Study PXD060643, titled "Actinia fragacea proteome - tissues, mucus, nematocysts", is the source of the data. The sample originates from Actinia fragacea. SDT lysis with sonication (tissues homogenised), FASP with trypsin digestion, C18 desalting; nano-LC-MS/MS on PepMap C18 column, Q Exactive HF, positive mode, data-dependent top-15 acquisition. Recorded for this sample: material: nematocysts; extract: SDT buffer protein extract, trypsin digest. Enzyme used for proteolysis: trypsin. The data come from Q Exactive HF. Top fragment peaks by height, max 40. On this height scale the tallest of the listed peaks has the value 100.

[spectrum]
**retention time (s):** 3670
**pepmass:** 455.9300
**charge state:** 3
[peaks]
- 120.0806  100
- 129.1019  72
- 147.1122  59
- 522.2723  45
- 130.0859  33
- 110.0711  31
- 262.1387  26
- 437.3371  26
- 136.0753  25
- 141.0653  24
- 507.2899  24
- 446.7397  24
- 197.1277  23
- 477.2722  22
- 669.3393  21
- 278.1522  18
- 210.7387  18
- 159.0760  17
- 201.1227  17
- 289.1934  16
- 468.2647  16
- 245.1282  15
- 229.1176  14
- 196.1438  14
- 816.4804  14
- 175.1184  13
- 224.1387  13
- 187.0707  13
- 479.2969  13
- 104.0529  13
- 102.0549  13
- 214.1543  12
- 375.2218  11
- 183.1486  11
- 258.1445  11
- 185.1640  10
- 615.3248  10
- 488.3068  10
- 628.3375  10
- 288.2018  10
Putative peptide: ADLIHSAAVLLDK [0.99]
PTMs: none
Formula: C61H104N16O19
Theoretical neutral mass: 1364.7664 Da
Precursor error: +1.3 ppm
Share of listed intensity explained: 37%
Cleavages seen: 7 of 12
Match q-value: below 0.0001
Protein: U5 small nuclear ribonucleoprotein 200 kDa helicase (LOC116302199, A0A6P8IKU8)
Location: 946-958
Residues the ladder does not order: A1-D2, S6-V9
Peak assignments: 110.0711 immonium H, 129.1019 y1-H2O+, 130.0859 y1-NH3+, 147.1122 y1+, 159.0760 a2+, 187.0707 b2+, 262.1387 y2+, 375.2218 y3+, 468.2647 y9-H2O++, 477.2722 y9++, 488.3068 y4+, 816.4804 y8+